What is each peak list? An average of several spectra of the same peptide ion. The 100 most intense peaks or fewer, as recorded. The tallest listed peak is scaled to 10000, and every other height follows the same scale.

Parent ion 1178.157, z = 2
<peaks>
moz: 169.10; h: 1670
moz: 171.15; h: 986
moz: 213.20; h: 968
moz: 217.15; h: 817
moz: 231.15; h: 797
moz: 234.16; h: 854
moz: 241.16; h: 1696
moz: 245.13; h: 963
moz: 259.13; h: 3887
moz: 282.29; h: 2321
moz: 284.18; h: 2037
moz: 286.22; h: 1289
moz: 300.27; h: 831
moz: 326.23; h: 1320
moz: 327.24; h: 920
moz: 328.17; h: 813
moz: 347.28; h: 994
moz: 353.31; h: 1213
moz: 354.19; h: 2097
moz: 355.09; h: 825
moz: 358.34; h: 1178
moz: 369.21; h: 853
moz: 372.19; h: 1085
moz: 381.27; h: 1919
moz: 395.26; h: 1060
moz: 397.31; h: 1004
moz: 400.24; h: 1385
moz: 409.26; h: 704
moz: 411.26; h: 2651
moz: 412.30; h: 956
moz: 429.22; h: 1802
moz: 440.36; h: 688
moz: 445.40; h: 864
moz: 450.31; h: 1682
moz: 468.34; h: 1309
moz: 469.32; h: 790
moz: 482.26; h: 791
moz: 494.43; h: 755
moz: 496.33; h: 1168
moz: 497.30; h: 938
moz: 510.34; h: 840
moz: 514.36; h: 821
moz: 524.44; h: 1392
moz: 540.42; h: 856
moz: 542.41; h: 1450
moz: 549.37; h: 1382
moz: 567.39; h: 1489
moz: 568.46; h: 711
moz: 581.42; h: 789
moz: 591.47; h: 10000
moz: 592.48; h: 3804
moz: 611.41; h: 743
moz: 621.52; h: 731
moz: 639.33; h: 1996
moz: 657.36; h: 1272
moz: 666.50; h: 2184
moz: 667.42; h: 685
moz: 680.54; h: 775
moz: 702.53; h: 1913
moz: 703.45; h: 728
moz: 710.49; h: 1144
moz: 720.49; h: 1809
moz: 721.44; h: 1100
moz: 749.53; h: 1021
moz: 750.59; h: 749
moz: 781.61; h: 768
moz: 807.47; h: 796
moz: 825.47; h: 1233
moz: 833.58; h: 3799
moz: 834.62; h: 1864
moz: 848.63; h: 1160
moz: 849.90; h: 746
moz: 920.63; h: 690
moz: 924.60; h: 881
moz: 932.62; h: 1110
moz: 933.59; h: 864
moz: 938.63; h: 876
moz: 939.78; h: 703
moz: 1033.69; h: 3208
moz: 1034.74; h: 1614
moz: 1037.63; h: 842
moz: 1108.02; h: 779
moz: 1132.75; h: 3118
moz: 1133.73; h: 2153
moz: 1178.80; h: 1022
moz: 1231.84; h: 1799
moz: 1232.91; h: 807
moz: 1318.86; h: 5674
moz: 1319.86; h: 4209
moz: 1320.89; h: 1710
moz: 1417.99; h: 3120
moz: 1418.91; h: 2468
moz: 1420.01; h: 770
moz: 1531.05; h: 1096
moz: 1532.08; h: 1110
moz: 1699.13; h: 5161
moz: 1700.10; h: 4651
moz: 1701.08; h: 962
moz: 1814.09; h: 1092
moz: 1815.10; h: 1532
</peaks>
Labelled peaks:
m/z 234.16: y2
m/z 347.28: y3
m/z 494.43: y4
m/z 591.47: y5
m/z 720.49: y6
m/z 833.58: y7
m/z 932.62: y8
m/z 1033.69: y9
m/z 1132.75: y10
m/z 1231.84: y11
m/z 1318.86: y12
m/z 1417.99: y13
m/z 1531.05: y14
m/z 1699.13: y16
m/z 1814.09: y17
m/z 259.13: b2
m/z 372.19: b3
m/z 429.22: b4
m/z 542.41: b5
m/z 657.36: b6
m/z 825.47: b8
m/z 938.63: b9
m/z 1037.63: b10
m/z 702.53: y6-18
m/z 241.16: b2-18
m/z 354.19: b3-18
m/z 411.26: b4-18
m/z 524.44: b5-18
m/z 639.33: b6-18
m/z 807.47: b8-18
m/z 920.63: b9-18
m/z 231.15: a2
m/z 514.36: a5
m/z 412.30: b4-18 M+1
m/z 592.48: y5 M+1
m/z 721.44: y6 M+1
m/z 834.62: y7 M+1
m/z 1034.74: y9 M+1
m/z 1133.73: y10 M+1
m/z 1232.91: y11 M+1
m/z 1319.86: y12 M+1
m/z 1418.91: y13 M+1
m/z 1532.08: y14 M+1
m/z 1700.10: y16 M+1
Top candidate: EEIGLDPALVSVVTVLEPFLSK
Match confidence: 99%
Other candidates: none found
Modifications: none; Molecular formula: C109H179N23O34; Monoisotopic mass: 2354.2985 Da; Intensity explained: 61%

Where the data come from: Taxonomy: Zea mays. Fragmentation mode: HCD. Low-resolution MS/MS; allow 0.5 m/z on fragment masses.